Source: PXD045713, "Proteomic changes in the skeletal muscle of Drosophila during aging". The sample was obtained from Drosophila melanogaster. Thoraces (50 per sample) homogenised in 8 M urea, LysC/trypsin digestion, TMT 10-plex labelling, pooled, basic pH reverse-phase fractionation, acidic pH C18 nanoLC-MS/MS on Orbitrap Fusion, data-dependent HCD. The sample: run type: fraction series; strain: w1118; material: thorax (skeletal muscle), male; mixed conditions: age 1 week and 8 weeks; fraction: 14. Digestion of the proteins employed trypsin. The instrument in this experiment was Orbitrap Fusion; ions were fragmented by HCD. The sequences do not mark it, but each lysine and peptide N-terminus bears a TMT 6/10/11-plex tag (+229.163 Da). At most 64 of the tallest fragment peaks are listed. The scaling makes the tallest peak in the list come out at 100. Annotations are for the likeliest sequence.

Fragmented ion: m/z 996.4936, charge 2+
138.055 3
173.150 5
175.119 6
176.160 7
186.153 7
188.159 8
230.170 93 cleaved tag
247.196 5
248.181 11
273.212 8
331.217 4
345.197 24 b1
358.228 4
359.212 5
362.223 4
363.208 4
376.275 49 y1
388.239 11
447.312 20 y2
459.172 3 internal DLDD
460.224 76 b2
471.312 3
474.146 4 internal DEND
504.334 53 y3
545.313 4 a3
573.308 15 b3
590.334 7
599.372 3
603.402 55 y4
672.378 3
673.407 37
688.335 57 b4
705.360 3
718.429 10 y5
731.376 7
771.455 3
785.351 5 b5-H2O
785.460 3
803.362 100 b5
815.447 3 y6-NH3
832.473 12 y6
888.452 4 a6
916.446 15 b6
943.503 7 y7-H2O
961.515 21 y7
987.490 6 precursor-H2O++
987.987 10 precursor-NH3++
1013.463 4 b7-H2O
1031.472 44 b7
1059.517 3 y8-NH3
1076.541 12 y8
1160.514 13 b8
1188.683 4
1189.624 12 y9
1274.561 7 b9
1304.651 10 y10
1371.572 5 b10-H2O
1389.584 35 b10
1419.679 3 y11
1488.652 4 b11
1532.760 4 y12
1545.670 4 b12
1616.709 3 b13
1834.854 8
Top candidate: DDLDDIDENDVGAK (99%)
Modified residues: only the fixed ones; Explained intensity: 82%; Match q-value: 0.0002; Protein: Cytochrome P450 4g1 (Cyp4g1, Q9V3S0); Residues: 308-321; Observed mass: 1990.973 Da; Order taken from the database: none